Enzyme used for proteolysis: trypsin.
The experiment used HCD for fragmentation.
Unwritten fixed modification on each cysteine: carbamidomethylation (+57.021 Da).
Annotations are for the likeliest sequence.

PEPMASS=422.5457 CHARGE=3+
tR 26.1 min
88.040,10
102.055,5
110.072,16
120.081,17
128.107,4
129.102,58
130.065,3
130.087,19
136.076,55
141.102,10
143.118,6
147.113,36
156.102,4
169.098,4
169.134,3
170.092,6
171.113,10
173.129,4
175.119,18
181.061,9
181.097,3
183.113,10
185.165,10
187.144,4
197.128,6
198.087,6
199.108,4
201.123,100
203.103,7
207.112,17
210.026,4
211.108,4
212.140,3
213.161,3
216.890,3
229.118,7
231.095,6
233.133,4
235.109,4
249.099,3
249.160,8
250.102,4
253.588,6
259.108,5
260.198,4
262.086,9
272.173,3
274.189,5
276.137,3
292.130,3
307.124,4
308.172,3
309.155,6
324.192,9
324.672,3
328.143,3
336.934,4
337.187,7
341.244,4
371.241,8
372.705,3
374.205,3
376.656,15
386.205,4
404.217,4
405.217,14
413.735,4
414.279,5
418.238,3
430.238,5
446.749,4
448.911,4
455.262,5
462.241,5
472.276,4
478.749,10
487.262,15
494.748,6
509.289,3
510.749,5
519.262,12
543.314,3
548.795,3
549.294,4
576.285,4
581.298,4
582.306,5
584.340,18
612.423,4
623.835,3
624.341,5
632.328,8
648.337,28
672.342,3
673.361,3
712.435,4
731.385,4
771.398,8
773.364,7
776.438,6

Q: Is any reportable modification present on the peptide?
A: Reportable modification: yes; oxidation on M4 and oxidation on M8.

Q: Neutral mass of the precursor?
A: 1264.615 Da, calculated as (m/z − 1.00728) × 3.

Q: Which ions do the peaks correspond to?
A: a1 = 88.040, y1-H2O = 129.102, y1-NH3 = 130.087, y1 = 147.113, a2 = 201.123, b2-H2O = 211.108, b2 = 229.118, y2 = 260.198, y6++ = 324.672, y8-CH4SO++ = 430.238, y8++ = 462.241, y9-CH4SO++ = 487.262, y9-NH3++ = 510.749, y9++ = 519.262, y6-CH4SO = 584.340, y6 = 648.337, y7-CH4SO = 712.435, y7 = 776.438

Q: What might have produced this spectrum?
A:
1) DLNM(+15.99)KPGM(+15.99)SLK (0.99)

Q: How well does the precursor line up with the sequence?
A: The error is -0.2 ppm, given a calculated m/z of 422.5458.

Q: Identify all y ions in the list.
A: y1, y2, y6, y7, y8 and y9.